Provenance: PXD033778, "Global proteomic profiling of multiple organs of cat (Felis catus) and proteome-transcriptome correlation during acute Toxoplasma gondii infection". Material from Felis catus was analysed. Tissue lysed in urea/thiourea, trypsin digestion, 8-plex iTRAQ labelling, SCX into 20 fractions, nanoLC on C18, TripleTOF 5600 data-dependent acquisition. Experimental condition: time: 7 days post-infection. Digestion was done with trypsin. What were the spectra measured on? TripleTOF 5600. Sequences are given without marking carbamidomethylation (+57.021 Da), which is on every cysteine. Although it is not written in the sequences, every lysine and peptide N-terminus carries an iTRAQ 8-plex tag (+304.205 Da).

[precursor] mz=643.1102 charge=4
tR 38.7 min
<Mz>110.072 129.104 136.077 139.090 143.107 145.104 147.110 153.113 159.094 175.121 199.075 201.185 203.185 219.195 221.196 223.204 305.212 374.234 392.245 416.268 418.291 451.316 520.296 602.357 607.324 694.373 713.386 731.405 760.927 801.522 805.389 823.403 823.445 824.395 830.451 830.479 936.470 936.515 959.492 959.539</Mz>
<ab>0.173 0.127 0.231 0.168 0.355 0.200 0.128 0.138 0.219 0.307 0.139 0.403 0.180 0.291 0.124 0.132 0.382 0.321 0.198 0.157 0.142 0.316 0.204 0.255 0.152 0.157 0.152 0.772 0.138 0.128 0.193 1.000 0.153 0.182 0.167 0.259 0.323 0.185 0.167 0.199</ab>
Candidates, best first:
1) SQSSELLEKEVESVLQR: almost certain
Mods: only the fixed ones | Elemental formula: C96[13C]14H189N29[15N]2O38 | Bond coverage: 11 of 16 | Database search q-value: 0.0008 | Species: Felis catus | Observed mass: 2568.412 Da
Annotated peaks: 175.121 = y_1 | 416.268 = y_3 | 602.357 = y_5 | 731.405 = y_6 | 830.479 = y_7 | 760.927 = y_10^2 | 392.245 = b_1 | 520.296 = b_2 | 607.324 = b_3 | 694.373 = b_4 | 823.403 = b_5 | 713.386 = y_6-H2O | 805.389 = b_5-H2O | 305.212 = intact tag